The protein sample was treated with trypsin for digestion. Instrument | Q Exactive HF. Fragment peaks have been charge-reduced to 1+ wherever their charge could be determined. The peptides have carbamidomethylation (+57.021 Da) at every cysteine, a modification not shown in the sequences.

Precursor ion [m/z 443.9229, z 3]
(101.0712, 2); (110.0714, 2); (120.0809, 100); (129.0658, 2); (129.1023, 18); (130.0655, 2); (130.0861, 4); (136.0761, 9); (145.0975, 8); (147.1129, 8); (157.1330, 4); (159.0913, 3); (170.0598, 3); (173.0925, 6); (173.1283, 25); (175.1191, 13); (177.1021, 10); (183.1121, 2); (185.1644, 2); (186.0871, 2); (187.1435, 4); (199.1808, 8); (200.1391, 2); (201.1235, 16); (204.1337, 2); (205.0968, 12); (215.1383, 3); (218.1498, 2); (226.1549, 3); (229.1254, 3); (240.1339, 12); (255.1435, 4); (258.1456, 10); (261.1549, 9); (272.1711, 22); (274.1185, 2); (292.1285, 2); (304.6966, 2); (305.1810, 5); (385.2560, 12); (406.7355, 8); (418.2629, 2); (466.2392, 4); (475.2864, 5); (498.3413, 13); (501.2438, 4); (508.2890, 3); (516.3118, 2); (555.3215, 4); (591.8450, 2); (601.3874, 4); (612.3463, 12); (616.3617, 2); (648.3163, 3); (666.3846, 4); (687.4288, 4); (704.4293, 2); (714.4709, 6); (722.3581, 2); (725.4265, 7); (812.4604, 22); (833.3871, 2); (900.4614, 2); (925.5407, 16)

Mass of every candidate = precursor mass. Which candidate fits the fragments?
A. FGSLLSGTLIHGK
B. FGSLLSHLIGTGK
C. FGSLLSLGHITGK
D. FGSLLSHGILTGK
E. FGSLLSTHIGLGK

Option C.

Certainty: 99%
Explained peaks:
147.1129	y1
204.1337	y2
305.1810	y3
418.2629	y4
555.3215	y5
612.3463	y6
725.4265	y7
812.4604	y8
406.7355	y8²⁺
925.5407	y9
591.8450	y12²⁺
205.0968	b2
292.1285	b3
129.1023	y1-H2O
130.0861	y1-NH3
201.1235	y4-NH3²⁺
274.1185	b3-H2O
177.1021	a2
187.1435	internal-IT-CO
215.1383	internal-IT
240.1339	internal-GSL-H2O
258.1456	internal-GSL
110.0714	H immonium
120.0809	F immonium